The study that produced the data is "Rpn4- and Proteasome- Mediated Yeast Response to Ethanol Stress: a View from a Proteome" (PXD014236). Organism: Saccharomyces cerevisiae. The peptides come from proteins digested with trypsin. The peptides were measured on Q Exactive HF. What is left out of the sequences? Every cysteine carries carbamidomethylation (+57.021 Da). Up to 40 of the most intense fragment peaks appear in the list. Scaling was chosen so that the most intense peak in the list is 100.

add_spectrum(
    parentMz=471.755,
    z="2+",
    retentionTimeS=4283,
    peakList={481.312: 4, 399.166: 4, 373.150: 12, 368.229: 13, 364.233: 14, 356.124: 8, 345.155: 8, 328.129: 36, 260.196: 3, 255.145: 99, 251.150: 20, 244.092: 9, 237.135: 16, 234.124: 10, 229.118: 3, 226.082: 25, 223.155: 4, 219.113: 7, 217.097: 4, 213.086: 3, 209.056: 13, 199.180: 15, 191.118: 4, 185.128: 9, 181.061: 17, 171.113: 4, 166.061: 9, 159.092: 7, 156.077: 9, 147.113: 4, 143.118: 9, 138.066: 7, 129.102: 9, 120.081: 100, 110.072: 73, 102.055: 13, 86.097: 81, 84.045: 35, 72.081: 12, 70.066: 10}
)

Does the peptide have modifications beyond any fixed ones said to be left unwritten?
No reportable modification.

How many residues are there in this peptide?
Peptide length = 8 residues.

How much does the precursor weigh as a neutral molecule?
941.495 Da. Working: subtract the proton mass 1.00728 from the m/z, then multiply by 2.

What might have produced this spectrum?
ENFALIHV (0.95)

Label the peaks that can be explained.
120.08: immonium F, 255.15: y2, 86.10: immonium L/I, 110.07: immonium H, 84.05: immonium E-H2O, 226.08: b2-H2O, 251.15: int. IH, 237.14: y2-H2O, 364.23: int. LIH, 368.23: y3, 102.06: a1, 72.08: immonium V, 373.15: b3-H2O, 244.09: b2, 185.13: int. AL, 219.11: int. FA, 223.16: int. IH-CO, 191.12: int. FA-CO, 481.31: y4

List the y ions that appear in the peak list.
y2, y3 and y4.